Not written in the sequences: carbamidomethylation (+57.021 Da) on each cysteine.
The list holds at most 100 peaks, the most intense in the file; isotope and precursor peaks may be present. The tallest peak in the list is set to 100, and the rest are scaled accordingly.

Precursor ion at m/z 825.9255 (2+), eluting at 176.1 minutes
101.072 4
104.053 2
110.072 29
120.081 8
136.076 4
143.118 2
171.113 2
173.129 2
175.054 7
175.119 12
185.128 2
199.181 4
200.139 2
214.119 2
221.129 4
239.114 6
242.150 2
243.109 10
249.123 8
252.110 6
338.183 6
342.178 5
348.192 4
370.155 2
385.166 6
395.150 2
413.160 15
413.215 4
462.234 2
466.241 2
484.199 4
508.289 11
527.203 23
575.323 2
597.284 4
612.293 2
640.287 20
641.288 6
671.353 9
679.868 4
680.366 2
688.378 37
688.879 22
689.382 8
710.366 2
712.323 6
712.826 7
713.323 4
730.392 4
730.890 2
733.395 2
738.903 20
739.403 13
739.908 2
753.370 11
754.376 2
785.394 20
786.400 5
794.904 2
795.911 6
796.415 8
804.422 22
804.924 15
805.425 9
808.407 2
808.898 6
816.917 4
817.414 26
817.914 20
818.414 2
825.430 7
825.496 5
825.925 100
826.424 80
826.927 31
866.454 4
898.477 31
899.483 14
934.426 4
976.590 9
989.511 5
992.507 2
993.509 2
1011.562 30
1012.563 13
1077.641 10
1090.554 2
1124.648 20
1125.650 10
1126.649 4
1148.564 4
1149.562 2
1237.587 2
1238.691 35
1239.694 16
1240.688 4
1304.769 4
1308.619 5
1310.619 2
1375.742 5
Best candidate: (carb)-MTHNLLLNYGLYR
Confidence: 99%
Not ruled out: none
Modified residues: carbamylation on the N-terminus; Chemical formula: C74H115N21O20S; Calculated monoisotopic mass: 1649.8348 Da; Matched intensity: 77%; Bonds covered: 11 of 12; Observed mass: 1649.836 Da; Order taken from the database: G10-L11
Annotated peaks: immonium M at 104.05; immonium H at 110.07; immonium Y at 136.08; internal-GL-CO at 143.12; internal-GL at 171.11; b1 at 175.05; y1 at 175.12; internal-TH at 239.11; internal-HN at 252.11; y2 at 338.18; a3 at 385.17; b3-H2O at 395.15; b3 at 413.16; internal-THNL at 466.24; y4 at 508.29; b4 at 527.20; a5 at 612.29; b5 at 640.29; b5+i at 641.29; y5 at 671.35; y11-NH3^2 at 679.87; y11-NH3^2+i at 680.37; y11^2 at 688.38; y11^2+i at 688.88; y11^2+2i at 689.38; y12-NH3^2 at 730.39; y12-NH3^2+i at 730.89; y12^2 at 738.90; y12^2+i at 739.40; y12^2+2i at 739.91; b6 at 753.37; b6+i at 754.38; y6 at 785.39; y6+i at 786.40; parent-H2O^2 at 816.92; parent-NH3^2 at 817.41; parent-NH3^2+i at 817.91; parent-NH3^2+2i at 818.41; parent^2 at 825.93; parent^2+i at 826.42; parent^2+2i at 826.93; b7 at 866.45; y7 at 898.48; y7+i at 899.48; y8 at 1011.56; y8+i at 1012.56; y9 at 1124.65; y9+i at 1125.65; y9+2i at 1126.65; y10 at 1238.69; y10+i at 1239.69; y10+2i at 1240.69; y11 at 1375.74

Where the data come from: Derived from Homo sapiens. Experimental condition: material: cells; strain: 143B.TK- and its rho0 derivative (mixed); method: SILAC labelling, Q Exactive; silac mix: rho0 cells versus parental 143B.TK- cells. Cleavage enzyme: trypsin. Fragmentation used: HCD.